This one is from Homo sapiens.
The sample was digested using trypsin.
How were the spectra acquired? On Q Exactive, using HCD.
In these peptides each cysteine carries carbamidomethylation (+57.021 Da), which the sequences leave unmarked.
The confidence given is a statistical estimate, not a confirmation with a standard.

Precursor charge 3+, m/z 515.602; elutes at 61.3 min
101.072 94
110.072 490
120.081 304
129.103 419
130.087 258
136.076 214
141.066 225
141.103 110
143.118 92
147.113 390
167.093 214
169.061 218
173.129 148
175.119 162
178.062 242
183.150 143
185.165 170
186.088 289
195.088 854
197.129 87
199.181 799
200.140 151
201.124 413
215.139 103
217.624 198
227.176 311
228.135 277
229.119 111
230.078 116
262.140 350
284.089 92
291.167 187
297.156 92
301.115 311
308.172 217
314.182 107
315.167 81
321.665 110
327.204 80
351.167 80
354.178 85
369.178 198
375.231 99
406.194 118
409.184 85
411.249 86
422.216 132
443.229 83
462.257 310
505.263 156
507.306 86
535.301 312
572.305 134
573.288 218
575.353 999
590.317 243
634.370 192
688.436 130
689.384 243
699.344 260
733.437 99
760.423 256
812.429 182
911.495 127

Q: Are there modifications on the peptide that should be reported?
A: Yes, namely a diglycine remnant of ubiquitin on K6.

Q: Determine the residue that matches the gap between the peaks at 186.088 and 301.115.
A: The separation is 115.027, consistent with aspartate (D) at residue mass 115.027.

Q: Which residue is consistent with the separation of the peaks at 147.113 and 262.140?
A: The gap equals 115.027 and corresponds to aspartate (D), which has a residue mass of 115.027.

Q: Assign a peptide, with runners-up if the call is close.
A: ANDIEK[GG]AVQSLDK
Match confidence: firm, 99%

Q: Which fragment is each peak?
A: {"129.103": "y(1)-18", "147.113": "y(1)", "262.140": "y(2)", "301.115": "b(3)", "462.257": "y(4)", "186.088": "b(2)", "130.087": "y(1)-17", "760.423": "y(7)", "590.317": "y(5)", "689.384": "y(6)", "169.061": "b(2)-17", "573.288": "y(5)-17", "572.305": "y(5)-18", "101.072": "immonium Q", "284.089": "b(3)-17", "297.156": "int(VQS-18)", "443.229": "int(EK[GG]A)", "315.167": "int(VQS)"}